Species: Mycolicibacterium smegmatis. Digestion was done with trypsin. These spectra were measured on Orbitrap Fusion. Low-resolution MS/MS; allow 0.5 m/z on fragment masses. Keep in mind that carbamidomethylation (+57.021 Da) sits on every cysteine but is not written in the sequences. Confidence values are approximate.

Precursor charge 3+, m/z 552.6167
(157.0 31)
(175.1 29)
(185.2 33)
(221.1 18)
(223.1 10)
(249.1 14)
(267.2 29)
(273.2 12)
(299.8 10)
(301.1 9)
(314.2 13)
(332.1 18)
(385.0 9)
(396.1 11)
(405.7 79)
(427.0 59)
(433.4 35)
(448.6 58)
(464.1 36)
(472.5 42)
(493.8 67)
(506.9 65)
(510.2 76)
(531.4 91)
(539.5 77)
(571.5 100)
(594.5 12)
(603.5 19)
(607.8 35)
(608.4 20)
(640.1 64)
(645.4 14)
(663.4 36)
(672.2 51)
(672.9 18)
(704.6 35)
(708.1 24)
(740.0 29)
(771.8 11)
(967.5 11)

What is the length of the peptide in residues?
The peptide is 14 residues long.

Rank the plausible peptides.
  LAEHEM(+15.99)PGLM(+15.99)ALRR (confidence 0.99)

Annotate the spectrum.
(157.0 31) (a2 or y1-18)
(175.1 29) (y1)
(185.2 33) (b2)
(221.1 18) (?)
(223.1 10) (?)
(249.1 14) (?)
(267.2 29) (?)
(273.2 12) (?)
(299.8 10) (?)
(301.1 9) (?)
(314.2 13) (b3)
(332.1 18) (?)
(385.0 9) (?)
(396.1 11) (?)
(405.7 79) (?)
(427.0 59) (?)
(433.4 35) (?)
(448.6 58) (y11^3)
(464.1 36) (?)
(472.5 42) (?)
(493.8 67) (?)
(506.9 65) (?)
(510.2 76) (?)
(531.4 91) (?)
(539.5 77) (?)
(571.5 100) (b10^2)
(594.5 12) (y10-18^2)
(603.5 19) (y10^2)
(607.8 35) (?)
(608.4 20) (?)
(640.1 64) (?)
(645.4 14) (y5-17)
(663.4 36) (b12^2)
(672.2 51) (y11^2)
(672.9 18) (?)
(704.6 35) (?)
(708.1 24) (?)
(740.0 29) (?)
(771.8 11) (y13^2)
(967.5 11) (?)

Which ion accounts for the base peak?
Peak m/z 571.5 -> b10^2: the first 10 residues (LAEHEMPGLM), charge 2+.